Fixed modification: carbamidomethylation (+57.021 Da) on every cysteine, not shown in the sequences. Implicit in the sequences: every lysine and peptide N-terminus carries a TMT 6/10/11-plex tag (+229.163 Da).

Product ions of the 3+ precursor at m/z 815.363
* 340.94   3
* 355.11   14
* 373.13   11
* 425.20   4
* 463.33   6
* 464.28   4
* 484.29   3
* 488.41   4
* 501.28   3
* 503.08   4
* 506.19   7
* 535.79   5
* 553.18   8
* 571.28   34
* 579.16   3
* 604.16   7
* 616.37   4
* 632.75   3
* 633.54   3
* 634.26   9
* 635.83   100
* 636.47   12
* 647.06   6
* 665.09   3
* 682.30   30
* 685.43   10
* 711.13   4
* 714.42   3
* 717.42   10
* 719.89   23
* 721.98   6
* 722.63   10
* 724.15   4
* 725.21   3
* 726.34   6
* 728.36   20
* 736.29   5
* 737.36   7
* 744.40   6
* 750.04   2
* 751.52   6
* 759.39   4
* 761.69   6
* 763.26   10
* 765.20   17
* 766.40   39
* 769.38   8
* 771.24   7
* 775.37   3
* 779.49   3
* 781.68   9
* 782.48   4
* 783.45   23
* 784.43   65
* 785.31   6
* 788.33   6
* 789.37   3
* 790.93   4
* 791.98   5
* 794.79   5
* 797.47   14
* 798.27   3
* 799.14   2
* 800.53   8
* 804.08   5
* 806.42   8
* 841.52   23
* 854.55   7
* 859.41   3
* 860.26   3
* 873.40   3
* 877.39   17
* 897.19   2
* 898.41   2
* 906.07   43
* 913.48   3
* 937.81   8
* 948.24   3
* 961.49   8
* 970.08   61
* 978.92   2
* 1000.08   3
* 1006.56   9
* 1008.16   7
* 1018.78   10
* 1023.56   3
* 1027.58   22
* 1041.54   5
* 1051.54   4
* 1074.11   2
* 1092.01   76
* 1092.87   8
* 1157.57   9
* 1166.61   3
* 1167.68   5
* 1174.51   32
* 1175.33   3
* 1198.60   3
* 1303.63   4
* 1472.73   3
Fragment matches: y4+ (506.19); y5+ +Q (634.26); y6+ +E (763.26); y7+ +N (877.39); y8+ +E (1006.56); y10+ +PA (1174.51); y11+ +E (1303.63); y15++ (854.55); b4+ (636.47); b5+ +T (737.36); b9++ (571.28); b10++ +E (635.83); b12++ +PA (719.89); b13++ +E (784.43); b14++ +N (841.52); b15++ +E (906.07); b16++ +Q (970.08); b17++ +D (1027.58); b18++ +E (1092.01); y3-H2O+ (373.13); y10-NH3+ (1157.57); b17-H2O++ (1018.78); y10+ isotope (1175.33)
Likeliest peptide: TAM[Oxidation]STPHVAEPAENEQDEQD
Match probability: 99%
PTMs: oxidation on M3; Monoisotopic mass: 2443.0648 Da; Explained intensity: 55%; Bond coverage: 11 of 19; Source protein: Moesin (MSN, P26038); Protein's organism: Homo sapiens; Neutral mass: 2443.067 Da; Peptide ends: one end was not made by the enzyme

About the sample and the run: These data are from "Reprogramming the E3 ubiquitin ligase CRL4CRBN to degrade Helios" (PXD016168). The sample is from Homo sapiens. Conditions of this sample: run type: fraction series; strain: Jurkat; material: cells; health: T-cell acute lymphoblastic leukemia cell line; time: 4 hours; tmt channels: vehicle (DMSO) x3, ALV1 1 µM, ALV2 1 µM; fraction: 23. Digestion of the proteins employed trypsin. Data were collected with CID fragmentation on Orbitrap Fusion Lumos. Fragment m/z values are accurate only to about 0.5.